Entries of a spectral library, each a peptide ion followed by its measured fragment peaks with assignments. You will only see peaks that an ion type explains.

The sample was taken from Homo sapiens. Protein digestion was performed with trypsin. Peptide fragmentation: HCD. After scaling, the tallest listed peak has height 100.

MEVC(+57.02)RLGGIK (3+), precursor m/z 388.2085
[102.056, 16] [imm E]
[104.054, 78] [imm M]
[129.103, 89] [y1-H2O]
[130.087, 78] [y1-NH3]
[133.043, 7] [imm C(cam)]
[143.119, 42] [internal LG-CO]
[147.113, 100] [y1]
[171.114, 9] [internal LG]
[233.096, 37] [a2]
[244.166, 8] [y5^2]
[260.198, 17] [y2]
[261.091, 17] [b2]
[374.241, 8] [y4]
[402.233, 22] [y7^2]
[451.768, 58] [y8^2]
[507.283, 32] [y9-H2O^2]
[516.287, 42] [y9^2]
[803.460, 16] [y7]
How sure: confident, 99%

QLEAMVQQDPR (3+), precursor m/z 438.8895
[175.120, 11] [y1]
[201.088, 4] [internal EA]
[214.156, 3] [a2]
[224.140, 2] [b2-H2O]
[225.124, 3] [b2-NH3]
[228.135, 3] [internal VQ]
[242.150, 3] [b2]
[254.162, 2] [y2-H2O]
[255.146, 7] [y2-NH3]
[272.173, 100] [y2]
[314.173, 3] [internal LEA]
[353.184, 2] [b3-H2O]
[371.193, 4] [b3]
[424.220, 10] [b4-H2O]
[425.204, 10] [b4-NH3]
[442.231, 11] [b4]
[515.259, 9] [y4]
[545.276, 2] [a5]
[555.262, 6] [b5-H2O]
[573.272, 9] [b5]
[626.290, 7] [y5-NH3]
[643.318, 10] [y5]
[654.329, 2] [b6-H2O]
[672.339, 2] [b6]
[742.389, 2] [y6]
How sure: confident, 99%